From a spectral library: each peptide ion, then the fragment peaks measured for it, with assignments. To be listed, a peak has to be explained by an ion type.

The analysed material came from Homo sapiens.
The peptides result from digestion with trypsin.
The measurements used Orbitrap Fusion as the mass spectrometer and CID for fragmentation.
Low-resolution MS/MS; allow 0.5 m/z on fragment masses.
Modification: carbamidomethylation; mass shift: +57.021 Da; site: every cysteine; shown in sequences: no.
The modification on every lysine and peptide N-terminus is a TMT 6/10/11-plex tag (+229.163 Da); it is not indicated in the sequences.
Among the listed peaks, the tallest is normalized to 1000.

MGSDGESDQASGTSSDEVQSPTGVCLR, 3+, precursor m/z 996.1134
pico 448.28 intens. 357 = y3+
pico 449.25 intens. 81 = y3+ M+1
pico 604.44 intens. 148 = y5+
pico 620.38 intens. 93 = b4+
pico 727.03 intens. 97 = b13++
pico 802.49 intens. 831 = y7+
pico 803.45 intens. 242 = y7+ M+1
pico 806.36 intens. 179 = b6+
pico 847.02 intens. 113 = y16++
pico 889.48 intens. 925 = y8+
pico 926.88 intens. 151 = b17-H2O++
pico 935.98 intens. 161 = b17++
pico 985.43 intens. 88 = b18++
pico 1008.35 intens. 77 = b8+
pico 1017.57 intens. 418 = y9+
pico 1018.45 intens. 244 = y9+ M+1
pico 1040.78 intens. 359 = b19-H2O++
pico 1049.68 intens. 252 = b19++
pico 1084.13 intens. 251 = b20-H2O++
pico 1093.20 intens. 1000 = b20++
pico 1116.48 intens. 80 = y10+
pico 1117.55 intens. 60 = y10+ M+1
pico 1118.55 intens. 62 = b9-H2O+
pico 1136.51 intens. 92 = b9+
pico 1183.24 intens. 120 = b22-H2O++
pico 1207.52 intens. 428 = b10+
pico 1208.47 intens. 170 = b10+ M+1
pico 1211.77 intens. 172 = b23-H2O++
pico 1270.35 intens. 919 = b24++
pico 1294.56 intens. 172 = b11+
pico 1295.60 intens. 127 = b11+ M+1
pico 1351.59 intens. 80 = b12+
pico 1452.66 intens. 180 = b13+
pico 1453.64 intens. 147 = b13+ M+1
Confidence: 0.99

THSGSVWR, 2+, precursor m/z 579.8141
pico 175.15 intens. 163 = y1+
pico 303.37 intens. 122 = a1+
pico 331.29 intens. 168 = b1+
pico 344.24 intens. 136 = y2-NH3+
pico 440.32 intens. 64 = a2+
pico 450.19 intens. 81 = b2-H2O+
pico 460.17 intens. 66 = y3+
pico 468.39 intens. 187 = b2+
pico 547.15 intens. 74 = y4+
pico 555.33 intens. 165 = b3+
pico 570.68 intens. 1000 = prec-H2O++
pico 604.34 intens. 143 = y5+
pico 674.46 intens. 76 = y6-NH3+
pico 691.43 intens. 292 = y6+
pico 692.43 intens. 79 = y6+ M+1
pico 699.29 intens. 129 = b5+
pico 798.53 intens. 433 = b6+
pico 799.44 intens. 272 = b6+ M+1
pico 828.43 intens. 510 = y7+
pico 829.47 intens. 233 = y7+ M+1
pico 984.56 intens. 359 = b7+
pico 985.60 intens. 218 = b7+ M+1
Confidence: 0.99